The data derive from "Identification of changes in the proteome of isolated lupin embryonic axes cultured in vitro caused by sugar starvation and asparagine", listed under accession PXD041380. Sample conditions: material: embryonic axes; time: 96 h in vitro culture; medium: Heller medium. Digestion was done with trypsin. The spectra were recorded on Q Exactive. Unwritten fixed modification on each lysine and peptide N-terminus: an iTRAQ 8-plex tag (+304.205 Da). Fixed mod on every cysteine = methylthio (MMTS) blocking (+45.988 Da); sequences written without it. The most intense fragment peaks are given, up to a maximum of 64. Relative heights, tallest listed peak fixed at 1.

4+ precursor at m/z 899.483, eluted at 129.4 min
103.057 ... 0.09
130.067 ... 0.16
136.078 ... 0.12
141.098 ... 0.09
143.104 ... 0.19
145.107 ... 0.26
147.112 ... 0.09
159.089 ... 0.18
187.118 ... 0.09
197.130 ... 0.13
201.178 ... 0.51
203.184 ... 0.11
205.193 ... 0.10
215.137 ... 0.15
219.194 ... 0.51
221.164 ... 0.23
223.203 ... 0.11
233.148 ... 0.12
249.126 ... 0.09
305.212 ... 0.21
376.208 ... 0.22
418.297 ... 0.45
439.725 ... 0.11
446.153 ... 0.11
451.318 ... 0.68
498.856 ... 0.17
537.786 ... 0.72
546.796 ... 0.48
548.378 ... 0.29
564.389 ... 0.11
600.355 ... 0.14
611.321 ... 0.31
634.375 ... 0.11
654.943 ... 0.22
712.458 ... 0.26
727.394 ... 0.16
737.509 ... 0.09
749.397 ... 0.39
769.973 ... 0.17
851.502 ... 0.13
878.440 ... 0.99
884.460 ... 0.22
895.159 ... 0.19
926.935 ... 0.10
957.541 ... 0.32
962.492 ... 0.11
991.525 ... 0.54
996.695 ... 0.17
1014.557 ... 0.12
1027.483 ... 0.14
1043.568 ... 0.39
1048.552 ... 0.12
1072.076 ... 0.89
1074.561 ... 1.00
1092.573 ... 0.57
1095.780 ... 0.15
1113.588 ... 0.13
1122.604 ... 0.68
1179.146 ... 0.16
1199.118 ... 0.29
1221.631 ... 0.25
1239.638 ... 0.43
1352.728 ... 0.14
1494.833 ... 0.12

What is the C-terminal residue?
K, lysine.

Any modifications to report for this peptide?
No, none.

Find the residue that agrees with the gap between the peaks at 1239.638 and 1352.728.
Gap 113.090: leucine or isoleucine (L/I), residue mass 113.084.

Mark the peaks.
136.078 immonium Y, 197.130 internal IT-H2O, 215.137 internal IT, 305.212 tag ion, 418.297 b1, 451.318 y1, 498.856 y3^2, 634.375 b3, 654.943 y6^2, 712.458 y7^2, 749.397 b4, 878.440 b5, 991.525 b6, 996.695 y3, 1014.557 y12^2, 1074.561 b7-H2O, 1092.573 b7, 1095.780 y4, 1113.588 y15-NH3^2, 1221.631 b8-H2O, 1239.638 b8, 1352.728 b9

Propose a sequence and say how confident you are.
ISEDEITFLTGGDDPYNDNVVLKK, strong, 90%